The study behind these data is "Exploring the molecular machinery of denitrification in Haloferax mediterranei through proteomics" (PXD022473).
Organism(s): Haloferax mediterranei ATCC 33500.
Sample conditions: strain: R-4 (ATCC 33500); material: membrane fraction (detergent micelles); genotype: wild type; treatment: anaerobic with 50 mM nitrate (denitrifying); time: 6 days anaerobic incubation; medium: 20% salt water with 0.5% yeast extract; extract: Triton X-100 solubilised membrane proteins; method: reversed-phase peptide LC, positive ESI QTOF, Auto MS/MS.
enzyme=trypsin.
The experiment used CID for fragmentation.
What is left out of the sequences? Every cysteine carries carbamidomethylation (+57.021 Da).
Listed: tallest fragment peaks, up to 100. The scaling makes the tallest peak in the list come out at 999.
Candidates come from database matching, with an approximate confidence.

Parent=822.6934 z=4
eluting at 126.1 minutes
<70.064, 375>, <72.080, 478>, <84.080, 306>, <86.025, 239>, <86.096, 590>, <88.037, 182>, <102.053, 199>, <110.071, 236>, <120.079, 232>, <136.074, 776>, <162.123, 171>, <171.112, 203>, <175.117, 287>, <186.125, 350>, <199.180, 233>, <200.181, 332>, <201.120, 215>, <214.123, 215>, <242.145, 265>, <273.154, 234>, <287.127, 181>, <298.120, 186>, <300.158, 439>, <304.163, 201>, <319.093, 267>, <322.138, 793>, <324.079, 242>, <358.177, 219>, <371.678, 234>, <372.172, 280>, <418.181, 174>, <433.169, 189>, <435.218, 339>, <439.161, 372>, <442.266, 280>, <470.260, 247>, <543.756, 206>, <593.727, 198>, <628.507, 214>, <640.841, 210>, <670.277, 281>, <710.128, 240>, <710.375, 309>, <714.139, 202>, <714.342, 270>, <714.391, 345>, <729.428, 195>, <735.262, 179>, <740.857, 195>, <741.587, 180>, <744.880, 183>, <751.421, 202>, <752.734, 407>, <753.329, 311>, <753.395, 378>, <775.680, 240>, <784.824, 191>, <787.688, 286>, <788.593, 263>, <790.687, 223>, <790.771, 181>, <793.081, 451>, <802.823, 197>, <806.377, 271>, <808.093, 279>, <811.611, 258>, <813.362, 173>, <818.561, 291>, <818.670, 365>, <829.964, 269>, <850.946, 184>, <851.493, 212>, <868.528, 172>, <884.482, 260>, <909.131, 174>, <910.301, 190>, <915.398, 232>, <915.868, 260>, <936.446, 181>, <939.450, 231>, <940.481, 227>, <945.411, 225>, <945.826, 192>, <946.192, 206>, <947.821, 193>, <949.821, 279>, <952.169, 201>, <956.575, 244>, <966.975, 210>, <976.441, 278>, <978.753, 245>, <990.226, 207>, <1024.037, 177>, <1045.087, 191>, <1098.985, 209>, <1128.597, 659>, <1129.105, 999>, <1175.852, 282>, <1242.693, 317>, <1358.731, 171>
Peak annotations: y1 +R (175.12), y7 (729.43), y12 (1358.73), y21(2+) (1128.60), y21(3+) (752.73), b3 +TGY (322.14), b4 +I (435.22), b8 (806.38), b12 (1242.69), P immonium (70.06), V immonium (72.08), L/I immonium (86.10), E immonium (102.05), H immonium (110.07), Y immonium (136.07), y21(2+) isotope (1129.11)
Candidate: TGYIQGGELLPLDETSLAAHELLHAVDVVAR
Certainty: strong, 90%
Theoretical neutral mass: 3286.7198 Da; Precursor mass error: +7.5 ppm; Share of listed intensity explained: 26%; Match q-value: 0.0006; Measured neutral mass: 3286.744 Da; Stretches of unproven order: T1-Y3, Q5-E8, P11-L12, D13-A19, H20-H24, A25-A30